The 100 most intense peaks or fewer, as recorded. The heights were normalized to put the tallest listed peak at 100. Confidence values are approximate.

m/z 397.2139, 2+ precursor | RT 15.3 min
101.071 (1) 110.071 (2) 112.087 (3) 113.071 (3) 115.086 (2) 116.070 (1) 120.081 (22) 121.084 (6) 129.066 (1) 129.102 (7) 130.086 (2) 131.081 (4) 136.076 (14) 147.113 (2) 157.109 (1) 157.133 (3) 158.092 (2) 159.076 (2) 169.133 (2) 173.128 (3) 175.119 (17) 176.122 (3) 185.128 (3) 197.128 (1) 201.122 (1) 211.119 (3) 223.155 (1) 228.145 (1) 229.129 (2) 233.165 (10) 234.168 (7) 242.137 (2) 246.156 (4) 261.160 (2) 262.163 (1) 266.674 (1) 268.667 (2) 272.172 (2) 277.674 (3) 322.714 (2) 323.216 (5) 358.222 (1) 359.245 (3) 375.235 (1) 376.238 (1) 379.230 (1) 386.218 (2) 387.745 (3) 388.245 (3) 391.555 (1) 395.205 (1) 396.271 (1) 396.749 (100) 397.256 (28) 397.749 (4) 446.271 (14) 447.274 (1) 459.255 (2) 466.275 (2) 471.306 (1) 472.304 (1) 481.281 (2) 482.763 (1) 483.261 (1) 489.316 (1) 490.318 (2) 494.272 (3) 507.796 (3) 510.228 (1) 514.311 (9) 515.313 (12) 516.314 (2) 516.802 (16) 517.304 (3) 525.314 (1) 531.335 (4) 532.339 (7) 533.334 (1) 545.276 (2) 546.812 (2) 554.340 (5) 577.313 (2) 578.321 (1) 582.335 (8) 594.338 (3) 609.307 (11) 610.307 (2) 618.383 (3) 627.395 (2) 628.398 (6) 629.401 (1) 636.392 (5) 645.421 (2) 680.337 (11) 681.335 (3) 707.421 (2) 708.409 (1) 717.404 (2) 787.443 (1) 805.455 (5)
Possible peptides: {"LAVDYGR": "likely", "IADTAFR": "long shot"}
Observed mass: 792.413 Da
Peak identities (top candidate):
175.119,y1
136.076,imm Y
680.337,y6
609.307,y5
112.087,imm R-17
157.133,a2
185.128,b2
681.335,y6 13C
176.122,y1 13C
158.092,y1-17
610.307,y5 13C
395.205,y3
157.109,y1-18
510.228,y4

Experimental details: The sample was sourced from Akkermansia muciniphila ATCC BAA-835. Conditions of this sample: strain: MucT (ATCC BAA-835); material: cells; medium: basal medium; treatment: vehicle control; time: 21 h. Protease used: trypsin. Fragment spectra were generated by HCD and measured on Orbitrap Exploris 480.